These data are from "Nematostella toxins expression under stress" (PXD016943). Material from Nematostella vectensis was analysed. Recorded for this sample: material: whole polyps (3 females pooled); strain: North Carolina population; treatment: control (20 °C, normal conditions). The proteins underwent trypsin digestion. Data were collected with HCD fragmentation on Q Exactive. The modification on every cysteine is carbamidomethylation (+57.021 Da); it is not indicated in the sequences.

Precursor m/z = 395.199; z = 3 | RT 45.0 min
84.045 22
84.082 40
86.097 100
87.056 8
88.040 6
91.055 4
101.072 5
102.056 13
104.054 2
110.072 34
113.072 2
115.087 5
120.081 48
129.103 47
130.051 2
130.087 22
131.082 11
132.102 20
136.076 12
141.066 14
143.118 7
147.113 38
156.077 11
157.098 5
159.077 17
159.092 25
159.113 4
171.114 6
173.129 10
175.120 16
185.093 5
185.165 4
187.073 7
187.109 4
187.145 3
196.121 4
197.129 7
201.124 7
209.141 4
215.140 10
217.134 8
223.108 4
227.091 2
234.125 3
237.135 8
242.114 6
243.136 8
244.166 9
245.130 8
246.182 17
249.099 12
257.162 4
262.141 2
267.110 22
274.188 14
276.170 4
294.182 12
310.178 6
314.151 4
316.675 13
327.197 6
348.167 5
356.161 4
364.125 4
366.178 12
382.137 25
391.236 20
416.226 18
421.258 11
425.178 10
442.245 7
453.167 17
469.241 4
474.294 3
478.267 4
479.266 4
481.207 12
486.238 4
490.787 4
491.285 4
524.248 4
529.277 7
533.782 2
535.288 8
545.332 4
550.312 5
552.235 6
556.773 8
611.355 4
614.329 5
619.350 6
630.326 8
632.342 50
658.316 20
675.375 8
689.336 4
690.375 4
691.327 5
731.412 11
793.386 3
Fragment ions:
- y1+, 147.11
- y2+, 294.18
- y3+, 391.24
- y3++, 196.12
- y4+, 478.27
- y5+, 535.29
- y6+, 632.34
- y6++, 316.68
- y7+, 731.41
- y10++, 556.77
- b2+, 187.07
- b4++, 227.09
- y1-H2O+, 129.10
- y1-NH3+, 130.09
- y2-H2O+, 276.17
- y6-H2O+, 614.33
- a2+, 159.08
- int. PGS, 242.11
- int. EHV-H2O, 348.17
- int. DEH-H2O, 364.13
- int. EHV, 366.18
- int. DEH, 382.14
- int. DEHV, 481.21
- int. PGSPF, 486.24
- imm. E-H2O, 84.05
- imm. K-NH3, 84.08
- imm. D, 88.04
- imm. E, 102.06
- imm. H, 110.07
- imm. F, 120.08
Sequence: ADEHVPGSPFK
How sure: 0.99
Theoretical neutral mass: 1182.5669 Da; Cleavages seen: 9 of 10; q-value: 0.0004; Observed mass: 1182.575 Da; Cleavage: one end was not made by the enzyme; Residues the ladder does not order: E3-H4